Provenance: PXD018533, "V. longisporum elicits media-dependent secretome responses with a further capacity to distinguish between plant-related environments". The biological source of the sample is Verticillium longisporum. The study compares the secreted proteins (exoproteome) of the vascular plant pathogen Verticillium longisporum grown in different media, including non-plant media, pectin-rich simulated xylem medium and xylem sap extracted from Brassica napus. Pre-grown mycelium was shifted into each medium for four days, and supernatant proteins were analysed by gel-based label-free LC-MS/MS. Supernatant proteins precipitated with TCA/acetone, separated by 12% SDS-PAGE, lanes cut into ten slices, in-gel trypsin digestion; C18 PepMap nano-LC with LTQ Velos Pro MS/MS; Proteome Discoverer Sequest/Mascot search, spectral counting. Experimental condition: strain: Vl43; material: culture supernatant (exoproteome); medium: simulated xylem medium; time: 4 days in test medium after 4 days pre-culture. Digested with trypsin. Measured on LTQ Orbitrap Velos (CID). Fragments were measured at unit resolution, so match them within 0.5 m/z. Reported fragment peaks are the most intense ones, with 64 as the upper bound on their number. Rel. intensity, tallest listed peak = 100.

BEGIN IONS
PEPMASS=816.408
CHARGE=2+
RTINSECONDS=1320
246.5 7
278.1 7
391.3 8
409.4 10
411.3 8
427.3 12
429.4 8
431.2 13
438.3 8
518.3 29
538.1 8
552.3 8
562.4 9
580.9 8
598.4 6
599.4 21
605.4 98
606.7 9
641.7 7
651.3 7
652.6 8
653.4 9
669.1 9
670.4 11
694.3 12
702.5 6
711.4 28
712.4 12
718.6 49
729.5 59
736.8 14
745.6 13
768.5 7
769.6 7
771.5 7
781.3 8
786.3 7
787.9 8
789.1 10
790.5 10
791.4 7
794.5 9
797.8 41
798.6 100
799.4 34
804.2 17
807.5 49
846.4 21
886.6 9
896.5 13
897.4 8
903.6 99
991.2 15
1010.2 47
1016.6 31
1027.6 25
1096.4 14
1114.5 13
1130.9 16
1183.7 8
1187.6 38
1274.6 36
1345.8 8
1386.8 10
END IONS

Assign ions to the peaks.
{"246.5": "y2", "431.2": "y4", "518.3": "y5", "605.4": "y6", "718.6": "y7", "846.4": "y8", "903.6": "y9", "1016.6": "y10", "1130.9": "y11", "1187.6": "y12", "1274.6": "y13", "1345.8": "y14", "745.6": "y16(2+)", "781.3": "y17(2+)", "729.5": "b9", "786.3": "b10", "1027.6": "b12", "1114.5": "b13", "1386.8": "b16", "427.3": "b6-H2O", "598.4": "b8-H2O", "599.4": "b8-NH3", "711.4": "b9-H2O", "768.5": "b10-H2O", "896.5": "b11-H2O", "1183.7": "b14-H2O", "886.6": "y9-NH3 or a11", "807.5": "precursor-H2O(2+)"}

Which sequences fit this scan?
AAGSASGNIGQLSSGQAR (99%)